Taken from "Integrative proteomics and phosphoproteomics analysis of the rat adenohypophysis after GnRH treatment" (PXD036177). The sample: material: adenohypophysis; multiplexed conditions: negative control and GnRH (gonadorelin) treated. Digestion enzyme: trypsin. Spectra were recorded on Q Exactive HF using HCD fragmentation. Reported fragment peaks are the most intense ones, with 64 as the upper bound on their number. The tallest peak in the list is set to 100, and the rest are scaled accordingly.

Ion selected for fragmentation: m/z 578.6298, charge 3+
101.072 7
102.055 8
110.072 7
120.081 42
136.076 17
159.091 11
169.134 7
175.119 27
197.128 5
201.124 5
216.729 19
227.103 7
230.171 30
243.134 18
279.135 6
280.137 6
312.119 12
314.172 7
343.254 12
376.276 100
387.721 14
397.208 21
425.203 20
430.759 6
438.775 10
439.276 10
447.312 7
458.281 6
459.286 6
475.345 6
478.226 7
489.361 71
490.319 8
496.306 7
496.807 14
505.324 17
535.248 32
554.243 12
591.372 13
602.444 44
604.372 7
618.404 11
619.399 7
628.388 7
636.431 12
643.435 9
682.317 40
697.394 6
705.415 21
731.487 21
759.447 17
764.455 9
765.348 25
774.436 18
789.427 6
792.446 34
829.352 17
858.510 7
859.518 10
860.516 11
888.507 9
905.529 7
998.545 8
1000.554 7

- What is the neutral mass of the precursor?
  1732.868 Da, where the mass equals 3 times (m/z − 1.00728).

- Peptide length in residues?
  13 residues in total.

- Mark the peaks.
  120.08 → imm(F)
175.12 → y1
230.17 → cleaved tag
343.25 → b1
478.23 → y4
490.32 → b2
535.25 → y5
591.37 → b3
682.32 → y6
705.42 → b4
764.46 → a5
774.44 → b5-H2O
792.45 → b5
829.35 → y7
888.51 → b6-NH3
905.53 → b6

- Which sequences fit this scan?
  {"(+229.16)-IFTNSLM(+15.99)FGTSDR": "confident, 99%"}

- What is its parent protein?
  Somatotropin (Gh1, P01244), residues 121 to 133.

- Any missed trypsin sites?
  None present.

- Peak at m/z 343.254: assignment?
  The ion observed at m/z 343.254 is b1. It represents the first residue (I), charge 1+.

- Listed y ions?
  y1, y4, y5, y6 and y7.